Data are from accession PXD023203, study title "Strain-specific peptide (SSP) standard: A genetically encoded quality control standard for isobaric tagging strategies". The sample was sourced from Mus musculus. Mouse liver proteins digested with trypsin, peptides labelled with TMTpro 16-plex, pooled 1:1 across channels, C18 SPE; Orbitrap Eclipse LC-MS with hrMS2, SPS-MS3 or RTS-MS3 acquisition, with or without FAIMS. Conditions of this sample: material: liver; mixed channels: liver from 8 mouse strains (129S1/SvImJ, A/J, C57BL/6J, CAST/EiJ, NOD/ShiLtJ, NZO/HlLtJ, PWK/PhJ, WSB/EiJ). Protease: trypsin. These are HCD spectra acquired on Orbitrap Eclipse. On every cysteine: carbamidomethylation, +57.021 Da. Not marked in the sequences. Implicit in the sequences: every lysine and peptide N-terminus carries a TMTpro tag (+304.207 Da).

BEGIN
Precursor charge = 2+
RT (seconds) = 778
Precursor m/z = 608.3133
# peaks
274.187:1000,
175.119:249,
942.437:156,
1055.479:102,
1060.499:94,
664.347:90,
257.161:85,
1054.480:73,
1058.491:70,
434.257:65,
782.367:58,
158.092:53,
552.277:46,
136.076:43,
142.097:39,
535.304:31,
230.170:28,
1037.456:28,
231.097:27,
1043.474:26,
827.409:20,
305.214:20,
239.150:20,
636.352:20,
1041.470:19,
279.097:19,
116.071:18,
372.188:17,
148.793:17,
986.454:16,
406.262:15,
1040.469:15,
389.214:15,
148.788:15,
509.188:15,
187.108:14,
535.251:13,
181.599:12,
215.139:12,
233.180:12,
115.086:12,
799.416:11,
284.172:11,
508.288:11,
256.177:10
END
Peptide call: ETEYDVR
Chance of being right: 0.99
Alternative assignments: none in contention
Elemental formula: C46[13C]7H83N11[15N]2O19
Precursor error: +1.4 ppm
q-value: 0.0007
Protein's organism: Mus musculus
Order not shown by the fragments: none
Annotation: 136.076 (immonium Y); 158.092 (y1-NH3); 175.119 (y1); 231.097 (int TE); 256.177 (y2-H2O); 257.161 (y2-NH3); 274.187 (y2); 279.097 (int YD); 305.214 (cleaved tag); 372.188 (y3-NH3); 389.214 (y3); 406.262 (a1); 434.257 (b1); 509.188 (int TEYD); 535.251 (y4-NH3); 535.304 (b2); 552.277 (y4); 636.352 (a3); 664.347 (b3); 782.367 (y6); 799.416 (a4); 827.409 (b4); 942.437 (b5)